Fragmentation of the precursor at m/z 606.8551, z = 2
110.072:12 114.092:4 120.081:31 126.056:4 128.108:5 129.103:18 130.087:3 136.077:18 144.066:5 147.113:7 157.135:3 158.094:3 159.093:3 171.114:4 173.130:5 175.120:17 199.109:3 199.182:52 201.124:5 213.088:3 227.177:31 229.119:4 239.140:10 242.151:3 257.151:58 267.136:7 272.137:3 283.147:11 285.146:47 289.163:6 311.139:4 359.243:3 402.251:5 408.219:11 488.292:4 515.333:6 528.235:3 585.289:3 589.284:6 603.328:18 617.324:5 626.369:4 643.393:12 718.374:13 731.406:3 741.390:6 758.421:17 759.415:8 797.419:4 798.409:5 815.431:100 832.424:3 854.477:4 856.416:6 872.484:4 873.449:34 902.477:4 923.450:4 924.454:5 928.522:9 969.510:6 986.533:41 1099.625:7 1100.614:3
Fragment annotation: y2 +RN (289.16); y3 +L (402.25); y4 +L (515.33); y5 +Q (643.39); y6 +D (758.42); y7 +D (873.45); y8 +I (986.53); y9 +L (1099.63); b2 +LL (227.18); y2-NH3 (272.14); y5-NH3 (626.37); y6-NH3 (741.39); y7-NH3 (856.42); y8-NH3 (969.51); a2 (199.18)
Possible sequences: {"LLIDDQLLRN": 0.99}
Modified residues: none | Mass error: +6.8 ppm | Matched intensity: 31% | Backbone bonds with an ion: 8 of 9 | Taxon: Homo sapiens | Cleavage: one end was not made by the enzyme

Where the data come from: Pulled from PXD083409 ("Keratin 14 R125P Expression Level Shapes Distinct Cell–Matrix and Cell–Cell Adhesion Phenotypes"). The specimen is from Homo sapiens. The sample: material: integrin adhesion complexes from keratinocytes; time: 72 h culture; extract: DTBP-crosslinked integrin adhesion complex isolation, in-gel trypsin digestion. The digesting enzyme was trypsin. What were the spectra measured on? Q Exactive HF.